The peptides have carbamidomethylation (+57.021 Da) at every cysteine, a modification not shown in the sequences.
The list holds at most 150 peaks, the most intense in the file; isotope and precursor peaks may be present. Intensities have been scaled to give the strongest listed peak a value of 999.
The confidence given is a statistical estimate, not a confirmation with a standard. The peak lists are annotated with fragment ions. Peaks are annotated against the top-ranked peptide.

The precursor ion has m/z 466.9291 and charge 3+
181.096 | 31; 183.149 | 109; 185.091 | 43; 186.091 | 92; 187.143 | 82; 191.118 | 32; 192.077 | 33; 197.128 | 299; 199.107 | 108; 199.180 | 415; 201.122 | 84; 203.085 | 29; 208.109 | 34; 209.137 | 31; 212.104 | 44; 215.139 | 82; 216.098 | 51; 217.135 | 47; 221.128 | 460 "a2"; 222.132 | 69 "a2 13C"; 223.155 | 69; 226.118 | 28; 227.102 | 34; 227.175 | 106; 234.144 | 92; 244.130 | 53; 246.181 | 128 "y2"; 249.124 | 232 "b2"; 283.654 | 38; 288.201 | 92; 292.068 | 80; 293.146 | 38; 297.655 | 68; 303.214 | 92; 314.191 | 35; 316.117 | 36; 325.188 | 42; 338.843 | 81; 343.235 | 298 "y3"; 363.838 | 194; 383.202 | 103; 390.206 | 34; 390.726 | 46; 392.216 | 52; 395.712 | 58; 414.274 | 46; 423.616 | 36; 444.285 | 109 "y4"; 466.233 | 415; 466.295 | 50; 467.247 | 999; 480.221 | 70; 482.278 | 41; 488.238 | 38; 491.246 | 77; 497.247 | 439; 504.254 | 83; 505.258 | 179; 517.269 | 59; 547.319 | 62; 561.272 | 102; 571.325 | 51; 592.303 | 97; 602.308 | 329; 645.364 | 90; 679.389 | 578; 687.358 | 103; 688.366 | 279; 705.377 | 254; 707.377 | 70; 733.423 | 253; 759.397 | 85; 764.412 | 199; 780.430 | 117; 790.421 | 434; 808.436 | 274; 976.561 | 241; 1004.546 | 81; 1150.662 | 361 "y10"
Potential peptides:
1. FTPERNPITPVK, probability 90%
Modifications: none
Elemental formula: C64H103N17O18
Monoisotopic mass: 1397.7667 Da
Precursor error: -0.9 ppm
Intensity explained: 15%
Bonds covered: 4 of 11
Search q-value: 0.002
From protein: Transcription factor E2F7 (E2F7, Q96AV8)
Residues: 60-71
Precursor neutral mass: 1397.765 Da
Residues whose order the peaks leave open: F1-T2, P3-I8, V11-K12

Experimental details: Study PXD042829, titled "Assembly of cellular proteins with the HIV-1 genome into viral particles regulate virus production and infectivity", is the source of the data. The sample comes from Homo sapiens. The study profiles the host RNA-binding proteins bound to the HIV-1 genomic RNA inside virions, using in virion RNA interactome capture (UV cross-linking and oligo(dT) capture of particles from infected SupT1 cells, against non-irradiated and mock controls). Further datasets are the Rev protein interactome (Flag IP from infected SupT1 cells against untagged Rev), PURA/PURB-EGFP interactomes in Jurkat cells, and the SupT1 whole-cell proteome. The sample: strain: SupT1; material: Flag immunoprecipitate from cell lysate. Digest: trypsin. Data were collected on Q Exactive. Fragment peaks have been charge-reduced to 1+ wherever their charge could be determined.